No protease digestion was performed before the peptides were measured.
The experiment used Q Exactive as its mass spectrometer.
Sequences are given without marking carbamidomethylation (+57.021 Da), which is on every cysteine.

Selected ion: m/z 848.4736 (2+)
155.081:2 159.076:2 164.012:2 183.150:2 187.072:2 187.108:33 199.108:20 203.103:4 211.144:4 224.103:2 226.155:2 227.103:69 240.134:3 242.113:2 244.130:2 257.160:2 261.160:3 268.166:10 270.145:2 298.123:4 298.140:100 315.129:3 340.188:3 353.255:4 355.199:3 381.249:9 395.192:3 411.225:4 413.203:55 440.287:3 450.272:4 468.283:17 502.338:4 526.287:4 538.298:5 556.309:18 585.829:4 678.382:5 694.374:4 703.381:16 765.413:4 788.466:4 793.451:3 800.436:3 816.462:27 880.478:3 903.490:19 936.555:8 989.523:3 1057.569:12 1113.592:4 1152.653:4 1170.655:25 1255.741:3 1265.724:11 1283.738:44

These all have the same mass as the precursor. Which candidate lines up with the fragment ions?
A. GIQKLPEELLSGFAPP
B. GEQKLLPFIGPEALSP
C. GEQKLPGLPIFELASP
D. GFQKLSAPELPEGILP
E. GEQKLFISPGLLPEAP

E
Compare the matched b and y ions: 1 for A, 4 for B, 4 for C, 0 for D and 15 for E.

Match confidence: almost certain, 99%
Fragment ions: y2 187.11 | y4 413.20 | y5 526.29 | y8 793.45 | y9 880.48 | b2 187.07 | b3 315.13 | b5 556.31 | b6 703.38 | b7 816.46 | b8 903.49 | b10 1057.57 | b11 1170.66 | b11^2 585.83 | b12 1283.74 | y3-18 298.14 | y4-18 395.19 | y7-18 678.38 | b5-18 538.30 | b12-18 1265.72 | a2 159.08 | a7 788.47 | a12 1255.74 | int(PG) 155.08 | int(LP-28) 183.15 | int(PE-28) 199.11 | int(LP) 211.14 | int(SPG-18) 224.10 | int(PE) 227.10 | int(SPG) 242.11 | int(QK) 257.16 | int(LF) 261.16 | int(PGL) 268.17 | int(LPE) 340.19 | int(ISPG) 355.20 | int(PGLL) 381.25 | int(LPEA) 411.23 | int(KLFI) 502.34